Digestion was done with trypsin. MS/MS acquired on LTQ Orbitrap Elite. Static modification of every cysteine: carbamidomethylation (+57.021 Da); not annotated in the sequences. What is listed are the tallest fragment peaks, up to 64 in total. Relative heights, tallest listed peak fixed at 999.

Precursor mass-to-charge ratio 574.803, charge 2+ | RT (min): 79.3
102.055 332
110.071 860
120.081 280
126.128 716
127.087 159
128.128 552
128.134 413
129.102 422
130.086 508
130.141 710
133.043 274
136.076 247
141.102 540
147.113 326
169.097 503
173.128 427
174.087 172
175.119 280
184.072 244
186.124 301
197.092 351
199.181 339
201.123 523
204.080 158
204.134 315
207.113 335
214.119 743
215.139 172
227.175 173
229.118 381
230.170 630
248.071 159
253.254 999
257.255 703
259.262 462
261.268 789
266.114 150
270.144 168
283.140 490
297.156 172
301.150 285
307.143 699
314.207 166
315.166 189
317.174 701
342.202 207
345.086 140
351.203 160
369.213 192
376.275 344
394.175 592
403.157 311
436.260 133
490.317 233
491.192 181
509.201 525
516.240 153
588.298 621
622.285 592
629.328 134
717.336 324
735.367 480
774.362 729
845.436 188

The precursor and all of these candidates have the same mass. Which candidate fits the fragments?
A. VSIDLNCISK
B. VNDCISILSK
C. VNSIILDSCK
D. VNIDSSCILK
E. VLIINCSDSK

C, namely VNSIILDSCK. Matched b and y ions per candidate: 1 for A, 2 for B, 8 for C, 2 for D and 1 for E.

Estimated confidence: almost certain, 99%
Ions assigned: y1-18 = 129.10; y1-17 = 130.09; imm. C(cam) = 133.04; y1 = 147.11; a2 = 186.12; b2-17 = 197.09; b2 = 214.12; b3-18 = 283.14; NSI-18 internal = 297.16; b3 = 301.15; y2 = 307.14; SII internal = 314.21; NSI internal = 315.17; ILD internal = 342.20; y3 = 394.18; y4-18 = 491.19; y4 = 509.20; y5 = 622.29; y6 = 735.37